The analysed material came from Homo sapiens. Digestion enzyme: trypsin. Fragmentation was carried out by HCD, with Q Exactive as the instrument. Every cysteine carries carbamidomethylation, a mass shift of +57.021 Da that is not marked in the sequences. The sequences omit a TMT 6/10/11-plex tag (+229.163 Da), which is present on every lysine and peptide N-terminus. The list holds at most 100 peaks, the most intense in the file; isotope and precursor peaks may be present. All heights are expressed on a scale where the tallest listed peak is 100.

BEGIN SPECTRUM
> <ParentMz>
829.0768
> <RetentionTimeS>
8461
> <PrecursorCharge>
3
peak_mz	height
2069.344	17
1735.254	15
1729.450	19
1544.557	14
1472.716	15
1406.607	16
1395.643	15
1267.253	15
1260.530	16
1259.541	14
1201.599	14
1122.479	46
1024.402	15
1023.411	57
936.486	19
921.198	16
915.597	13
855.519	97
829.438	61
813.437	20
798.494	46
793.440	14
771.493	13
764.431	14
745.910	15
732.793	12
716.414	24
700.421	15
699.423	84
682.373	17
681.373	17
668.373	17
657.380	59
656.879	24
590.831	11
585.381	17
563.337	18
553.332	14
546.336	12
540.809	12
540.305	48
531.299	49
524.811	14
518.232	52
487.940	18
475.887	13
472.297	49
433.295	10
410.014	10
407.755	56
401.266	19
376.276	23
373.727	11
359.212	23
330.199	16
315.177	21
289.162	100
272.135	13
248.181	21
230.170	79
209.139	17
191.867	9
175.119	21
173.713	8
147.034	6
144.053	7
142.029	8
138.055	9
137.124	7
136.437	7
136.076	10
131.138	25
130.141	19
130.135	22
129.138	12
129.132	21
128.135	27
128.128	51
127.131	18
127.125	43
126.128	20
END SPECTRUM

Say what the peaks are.
126.128,reporter
127.125,reporter
127.131,reporter
128.128,reporter
128.135,reporter
129.132,reporter
129.138,reporter
130.135,reporter
130.141,reporter
131.138,reporter
175.119,y1
230.170,cleaved tag
272.135,y2-NH3
289.162,y2
359.212,b1
472.297,b2
518.232,y4
531.299,b8-H2O++
540.305,b8++
540.809,b8++ isotope
585.381,b3
699.423,b4
700.421,b4 isotope
798.494,b5
855.519,b6
1023.411,y8
1122.479,y9
1259.541,y10
1406.607,y11

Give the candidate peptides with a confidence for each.
EIINVGHSFHVNFEDNDNR
Estimated probability: 0.99
Lower-ranked matches: none

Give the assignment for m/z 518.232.
The ion observed at m/z 518.232 is y4. It represents the last 4 residues (NDNR), charge 1+.

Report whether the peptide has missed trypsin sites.
None were missed.